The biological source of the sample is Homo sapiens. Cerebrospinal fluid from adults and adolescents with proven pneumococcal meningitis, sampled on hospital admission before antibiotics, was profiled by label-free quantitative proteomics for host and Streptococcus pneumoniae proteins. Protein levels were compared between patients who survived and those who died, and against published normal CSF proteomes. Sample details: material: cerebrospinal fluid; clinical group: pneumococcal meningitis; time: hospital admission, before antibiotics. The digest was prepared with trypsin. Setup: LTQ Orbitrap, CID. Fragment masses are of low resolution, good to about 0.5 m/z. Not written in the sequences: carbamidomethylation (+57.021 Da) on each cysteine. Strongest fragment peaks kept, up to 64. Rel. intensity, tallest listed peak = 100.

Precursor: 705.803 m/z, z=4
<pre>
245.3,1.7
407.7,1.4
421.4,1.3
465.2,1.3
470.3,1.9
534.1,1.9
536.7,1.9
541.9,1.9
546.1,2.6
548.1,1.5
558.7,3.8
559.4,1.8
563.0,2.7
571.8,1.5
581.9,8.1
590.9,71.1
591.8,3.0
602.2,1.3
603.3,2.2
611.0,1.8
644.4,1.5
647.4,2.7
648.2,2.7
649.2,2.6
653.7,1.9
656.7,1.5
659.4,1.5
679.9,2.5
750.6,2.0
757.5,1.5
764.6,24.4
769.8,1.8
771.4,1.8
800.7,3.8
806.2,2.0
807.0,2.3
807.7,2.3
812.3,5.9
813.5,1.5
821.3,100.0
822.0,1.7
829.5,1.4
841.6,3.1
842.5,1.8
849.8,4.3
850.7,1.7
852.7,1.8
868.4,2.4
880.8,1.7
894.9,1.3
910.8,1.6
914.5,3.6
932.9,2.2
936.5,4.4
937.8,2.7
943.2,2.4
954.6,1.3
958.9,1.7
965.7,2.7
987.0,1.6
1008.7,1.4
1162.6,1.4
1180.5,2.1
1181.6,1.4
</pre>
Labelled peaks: y10 1180.5; y10++ 590.9; y11++ 647.4; y14++ 800.7; b15++ 764.6; b16++ 821.3; b18++ 943.2; y10-H2O++ 581.9; y17-H2O++ 932.9; a6 603.3; y10 isotope 1181.6
Top candidate: DHSHGPPLPQGPPPLLPM(+15.99)SCSSCQHA
Confidence: secure
Other candidates: -
Modifications: oxidation on M18 | Chemical formula: C119H182N36O38S3 | Matched intensity: 66% | Species: Homo sapiens | Precursor neutral mass: 2819.183 Da | Termini: one end was not made by the enzyme